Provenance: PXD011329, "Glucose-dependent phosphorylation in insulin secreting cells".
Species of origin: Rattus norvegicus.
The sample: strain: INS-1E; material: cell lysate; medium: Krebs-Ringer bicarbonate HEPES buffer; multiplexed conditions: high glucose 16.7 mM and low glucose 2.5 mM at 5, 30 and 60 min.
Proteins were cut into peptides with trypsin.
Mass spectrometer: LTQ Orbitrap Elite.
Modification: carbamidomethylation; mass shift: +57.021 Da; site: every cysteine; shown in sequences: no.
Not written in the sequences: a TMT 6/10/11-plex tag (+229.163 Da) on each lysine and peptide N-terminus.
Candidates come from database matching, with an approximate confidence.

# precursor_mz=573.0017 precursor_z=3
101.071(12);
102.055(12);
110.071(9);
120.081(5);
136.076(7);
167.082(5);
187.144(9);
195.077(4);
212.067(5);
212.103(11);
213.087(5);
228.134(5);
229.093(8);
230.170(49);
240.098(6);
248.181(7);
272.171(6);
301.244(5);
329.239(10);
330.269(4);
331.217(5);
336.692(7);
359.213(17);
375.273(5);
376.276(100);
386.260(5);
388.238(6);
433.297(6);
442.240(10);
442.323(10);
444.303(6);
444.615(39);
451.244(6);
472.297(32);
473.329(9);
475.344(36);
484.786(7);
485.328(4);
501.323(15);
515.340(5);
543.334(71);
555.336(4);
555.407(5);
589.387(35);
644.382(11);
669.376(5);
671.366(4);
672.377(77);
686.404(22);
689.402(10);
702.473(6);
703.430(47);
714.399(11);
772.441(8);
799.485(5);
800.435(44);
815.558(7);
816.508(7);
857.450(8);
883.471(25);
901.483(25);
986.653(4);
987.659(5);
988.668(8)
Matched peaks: 101.071: immonium Q, 102.055: immonium E, 228.134: LN internal, 229.093: NN internal, 230.170: whole tag, 331.217: a1, 359.213: b1, 376.276: y1, 444.303: a2, 472.297: b2, 475.344: y2, 515.340: a3, 543.334: b3, 589.387: y3, 644.382: a4, 672.377: b4, 686.404: y4-17, 703.430: y4, 772.441: a5, 799.485: y5-17, 800.435: b5, 816.508: y5, 883.471: b6-18, 901.483: b6
Leading candidate: ELAEQTLNNVK [firm, 99%]
Theoretical neutral mass: 1715.9823 Da; Matched intensity: 69%; Bond coverage: 10 of 10; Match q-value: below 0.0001; From protein: ATP-dependent RNA helicase DDX1 (Ddx1, Q641Y8); Position in protein: 297-307; Taxon: Rattus norvegicus; Precursor neutral mass: 1715.983 Da; Order taken from the database: none